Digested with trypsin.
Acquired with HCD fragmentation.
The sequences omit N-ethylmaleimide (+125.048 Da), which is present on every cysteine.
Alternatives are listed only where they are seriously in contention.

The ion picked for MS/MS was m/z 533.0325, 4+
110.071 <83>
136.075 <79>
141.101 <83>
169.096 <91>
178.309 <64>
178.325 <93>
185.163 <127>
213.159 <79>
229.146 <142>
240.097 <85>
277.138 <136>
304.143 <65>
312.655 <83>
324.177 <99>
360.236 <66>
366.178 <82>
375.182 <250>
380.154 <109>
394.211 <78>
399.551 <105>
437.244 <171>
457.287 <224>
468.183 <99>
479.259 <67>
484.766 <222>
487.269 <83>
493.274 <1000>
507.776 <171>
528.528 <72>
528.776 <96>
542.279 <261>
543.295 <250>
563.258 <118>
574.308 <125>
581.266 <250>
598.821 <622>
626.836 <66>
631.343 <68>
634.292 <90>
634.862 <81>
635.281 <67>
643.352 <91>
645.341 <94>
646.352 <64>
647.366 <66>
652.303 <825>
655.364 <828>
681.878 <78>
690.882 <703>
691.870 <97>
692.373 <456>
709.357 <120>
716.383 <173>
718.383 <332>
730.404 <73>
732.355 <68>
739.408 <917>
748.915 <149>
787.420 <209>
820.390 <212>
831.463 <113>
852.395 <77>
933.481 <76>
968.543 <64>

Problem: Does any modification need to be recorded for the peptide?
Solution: No reportable modification.

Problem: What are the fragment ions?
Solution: {"360.236": "y3", "457.287": "y4", "229.146": "y4 2+", "718.383": "y7", "831.463": "y8", "484.766": "y9 2+", "542.279": "y10 2+", "598.821": "y11 2+", "399.551": "y11 3+", "655.364": "y12 2+", "437.244": "y12 3+", "690.882": "y13 2+", "739.408": "y14 2+", "493.274": "y14 3+", "468.183": "b4", "581.266": "b5", "652.303": "b6", "375.182": "b7 2+", "820.390": "b8", "933.481": "b9", "646.352": "y12-H2O 2+", "681.878": "y13-H2O 2+", "730.404": "y14-H2O 2+", "563.258": "b5-H2O", "634.292": "b6-H2O", "635.281": "b6-NH3", "366.178": "b7-H2O 2+", "528.528": "prec-H2O 4+", "528.776": "prec-NH3 4+", "141.101": "int AP-CO", "169.096": "int AP", "479.259": "int LIDH", "110.071": "Imm-H"}

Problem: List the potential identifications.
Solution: NDHTLAPALIDHLSSSPGRK [confident]

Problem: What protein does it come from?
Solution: Nucleoporin NUP188 (Rt10032_c02g0683, A0A511K9M6, Rhodotorula toruloides), residues 707 to 726 (other genes whose proteins hold it: 2).